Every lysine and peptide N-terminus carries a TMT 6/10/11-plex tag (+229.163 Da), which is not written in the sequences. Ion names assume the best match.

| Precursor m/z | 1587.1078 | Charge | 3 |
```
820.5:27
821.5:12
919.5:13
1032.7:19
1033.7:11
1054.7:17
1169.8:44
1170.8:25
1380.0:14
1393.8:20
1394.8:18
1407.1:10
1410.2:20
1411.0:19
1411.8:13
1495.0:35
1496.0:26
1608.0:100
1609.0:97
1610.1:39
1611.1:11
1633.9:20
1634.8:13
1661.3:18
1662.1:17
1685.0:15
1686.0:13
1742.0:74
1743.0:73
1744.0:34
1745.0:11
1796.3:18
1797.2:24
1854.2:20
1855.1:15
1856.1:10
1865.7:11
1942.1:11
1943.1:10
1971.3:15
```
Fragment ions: 820.5: y(6); 919.5: y(7) +V; 1032.7: y(8) +L; 1685.0: y(14); 1742.0: y(15) +G; 1855.1: y(16) +I; 1942.1: y(17) +S; 1407.1: y(24)^2; 1796.3: y(31)^2; 1054.7: b(7); 1169.8: b(8) +D; 1380.0: b(10) +PL; 1495.0: b(11) +D; 1608.0: b(12) +I; 1410.2: b(22)^2; 821.5: y(6)+i; 1033.7: y(8)+i; 1170.8: b(8)+i; 1496.0: b(11)+i; 1609.0: b(12)+i; 1686.0: y(14)+i; 1743.0: y(15)+i; 1856.1: y(16)+i; 1943.1: y(17)+i
ID: IPLVESWDPLDIPQN(deam)STFEDQYSIGGPQEQILVQEWSDR (confidence 30%) / IPLVESWDPLDIPQNSTFEDQ(deam)YSIGGPQEQILVQEWSDR (confidence 15%) / IPLVESWDPLDIPQNSTFEDQYSIGGPQ(deam)EQILVQEWSDR (confidence 15%) / IPLVESWDPLDIPQ(deam)NSTFEDQYSIGGPQEQILVQEWSDR (confidence 10%)

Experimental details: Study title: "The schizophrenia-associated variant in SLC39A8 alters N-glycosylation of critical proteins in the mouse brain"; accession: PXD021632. Taxonomy: Mus musculus. The sample: material: cerebral cortex; time: adult; extract: N-glycopeptides (HILIC and multi-lectin enrichment, PNGase F deglycosylated); fraction: 9. Digestion of the proteins employed trypsin. Instrument and fragmentation method: Orbitrap Fusion Lumos, CID. Expect fragment mass errors of up to 0.5 m/z.